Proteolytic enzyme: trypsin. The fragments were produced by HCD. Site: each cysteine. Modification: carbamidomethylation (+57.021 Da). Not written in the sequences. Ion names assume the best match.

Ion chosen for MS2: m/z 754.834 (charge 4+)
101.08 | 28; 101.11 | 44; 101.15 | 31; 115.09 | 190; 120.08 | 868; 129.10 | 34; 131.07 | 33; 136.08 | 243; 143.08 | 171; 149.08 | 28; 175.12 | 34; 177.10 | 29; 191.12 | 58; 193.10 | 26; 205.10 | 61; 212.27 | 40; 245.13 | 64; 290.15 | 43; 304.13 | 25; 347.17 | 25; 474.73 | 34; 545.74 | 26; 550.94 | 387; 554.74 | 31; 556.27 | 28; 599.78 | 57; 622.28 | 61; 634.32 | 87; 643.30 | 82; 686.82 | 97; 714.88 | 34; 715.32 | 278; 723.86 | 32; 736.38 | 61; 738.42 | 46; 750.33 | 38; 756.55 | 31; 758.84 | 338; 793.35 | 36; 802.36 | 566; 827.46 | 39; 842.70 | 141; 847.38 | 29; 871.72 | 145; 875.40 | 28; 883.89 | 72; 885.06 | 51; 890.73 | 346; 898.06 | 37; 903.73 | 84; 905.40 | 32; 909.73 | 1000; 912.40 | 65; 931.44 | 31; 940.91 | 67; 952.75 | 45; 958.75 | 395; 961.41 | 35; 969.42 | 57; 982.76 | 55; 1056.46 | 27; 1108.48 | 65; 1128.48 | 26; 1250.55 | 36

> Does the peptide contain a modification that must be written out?
Negative.

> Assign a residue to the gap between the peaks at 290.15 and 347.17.
The gap is 57.02, which matches glycine (G), residue mass 57.02.

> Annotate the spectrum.
y31 3+ at 909.73; F immonium at 120.08; y17 2+ at 802.36; y32 3+ at 958.75; y30 3+ at 890.73; y16 2+ at 758.84; y15 2+ at 715.32; Y immonium at 136.08; a2 at 115.09; b2 at 143.08; y29 3+ at 871.72; y28 3+ at 842.70; y14 2+ at 686.82; y13 2+ at 643.30; y18 2+ at 883.89; y20 2+ at 940.91; y19 2+ at 912.40; y2-NH3 at 245.13; internal FG at 205.10; y12 2+ at 599.78; y21 2+ at 969.42; b3 at 290.15; parent-H2O 4+ at 750.33; b16 at 1250.55; y17-H2O 2+ at 793.35; y1 at 175.12; y10 2+ at 474.73; y10-NH3 at 931.44; internal FG-CO at 177.10; y11 2+ at 556.27; y23 2+ at 1056.46; y25 2+ at 1128.48; b4 at 347.17

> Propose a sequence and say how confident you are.
AAFGGSGGRGSSSGGGYSSGSSSYGSGGRQSGSR (99%)

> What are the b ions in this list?
b2, b3, b4 and b16.

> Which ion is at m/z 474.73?
m/z 474.73 is assigned as y10 2+, that is, the last 10 residues (GSGGRQSGSR), charge 2+.

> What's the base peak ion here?
m/z: 909.73 | Ion: y31 3+ | Description: the last 31 residues (GGSGGRGSSSGGGYSSGSSSYGSGGRQSGSR), charge 3+

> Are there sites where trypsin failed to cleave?
The peptide has 2, after R9 and R29.